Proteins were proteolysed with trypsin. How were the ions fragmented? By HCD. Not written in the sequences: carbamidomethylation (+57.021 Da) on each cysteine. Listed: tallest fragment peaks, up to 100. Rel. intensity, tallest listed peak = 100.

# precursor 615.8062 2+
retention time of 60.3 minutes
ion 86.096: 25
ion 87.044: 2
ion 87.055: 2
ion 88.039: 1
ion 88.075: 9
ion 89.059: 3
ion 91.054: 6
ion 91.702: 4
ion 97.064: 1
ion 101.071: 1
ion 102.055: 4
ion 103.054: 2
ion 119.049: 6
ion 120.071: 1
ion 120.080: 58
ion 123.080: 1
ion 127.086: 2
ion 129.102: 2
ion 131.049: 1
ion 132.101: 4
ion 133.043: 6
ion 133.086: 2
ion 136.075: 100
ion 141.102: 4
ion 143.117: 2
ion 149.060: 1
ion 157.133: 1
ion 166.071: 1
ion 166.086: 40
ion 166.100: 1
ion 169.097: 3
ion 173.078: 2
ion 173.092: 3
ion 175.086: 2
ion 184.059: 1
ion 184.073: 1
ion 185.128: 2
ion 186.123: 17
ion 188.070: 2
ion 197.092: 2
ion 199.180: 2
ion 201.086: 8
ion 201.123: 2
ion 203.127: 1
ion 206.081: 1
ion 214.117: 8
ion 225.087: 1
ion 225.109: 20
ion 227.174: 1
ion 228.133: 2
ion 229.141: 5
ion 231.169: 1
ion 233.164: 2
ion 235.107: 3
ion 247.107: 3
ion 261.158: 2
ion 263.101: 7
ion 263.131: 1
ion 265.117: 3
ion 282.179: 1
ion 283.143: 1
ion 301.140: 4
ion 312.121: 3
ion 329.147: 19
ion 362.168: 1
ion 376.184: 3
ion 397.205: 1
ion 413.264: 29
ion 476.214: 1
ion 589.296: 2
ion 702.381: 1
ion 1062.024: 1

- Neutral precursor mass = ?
  Mass (neutral) 1229.598 Da, computed as (m/z − 1.00728) × 2.

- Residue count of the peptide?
  10 residues.

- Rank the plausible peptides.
  NVDFLIAEYF
Estimated probability: 98%

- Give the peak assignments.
  y1 at 166.086; b2 at 214.117; b3 at 329.147; b4 at 476.214; b5 at 589.296; b6 at 702.381; b2-NH3 at 197.092; b3-NH3 at 312.121; a1 at 87.055; a2 at 186.123; int. IA-CO at 157.133; int. AE-CO at 173.092; int. IA at 185.128; int. LI-CO at 199.180; int. AE at 201.086; int. LI at 227.174; int. FL-CO at 233.164; int. DF-CO at 235.107; int. FL at 261.158; int. DF at 263.101; int. VDF at 362.168; int. DFL at 376.184; imm L/I at 86.096; imm D at 88.039; imm E at 102.055; imm F at 120.080; imm Y at 136.075

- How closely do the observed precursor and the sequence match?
  We calculate m/z 615.8057, so the error is +0.8 ppm.

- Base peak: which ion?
  Assignment for m/z 136.075: imm Y, i.e. the immonium ion of tyrosine.